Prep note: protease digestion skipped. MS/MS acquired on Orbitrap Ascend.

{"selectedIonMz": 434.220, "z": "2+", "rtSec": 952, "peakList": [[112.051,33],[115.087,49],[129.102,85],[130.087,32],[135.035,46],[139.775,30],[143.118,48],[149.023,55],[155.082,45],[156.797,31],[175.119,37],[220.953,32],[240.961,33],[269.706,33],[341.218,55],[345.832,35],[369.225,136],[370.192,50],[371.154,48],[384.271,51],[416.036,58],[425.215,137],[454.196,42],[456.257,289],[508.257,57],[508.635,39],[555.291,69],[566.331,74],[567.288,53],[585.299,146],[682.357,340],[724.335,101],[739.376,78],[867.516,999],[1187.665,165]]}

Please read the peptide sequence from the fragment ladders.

The neutral mass calculated from the precursor m/z 434.220 and charge 2+ is 866.425 Da.

y series (read from the C-terminus; start 19.018, water plus a proton):
y1 175.119: +156.101 = R
y3 369.225: +194.106 = a gap consistent with P + P
y4 456.257: +87.032 = S
y5 585.299: +129.042 = E
y6 682.357: +97.058 = P
y7 739.376: +57.019 = G
Subtract the last y ion from the whole peptide (MH+): 128.06 = a gap that could be Q, or A + G

Combined: <gap 128.06>GPES<gap 194.106>R. These steps give only the mass of each gap.

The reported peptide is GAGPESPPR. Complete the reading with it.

128.06: GA, 128.059 by calculation
194.106: PP, 194.106 by calculation
Total: 866.425 Da calculated, 866.425 Da from the precursor.

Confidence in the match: 99%
Explained peaks:
175.12,y1
369.23,y3
456.26,y4
585.30,y5
682.36,y6
739.38,y7
370.19,y7++
567.29,y5-H2O
425.22,precursor-H2O++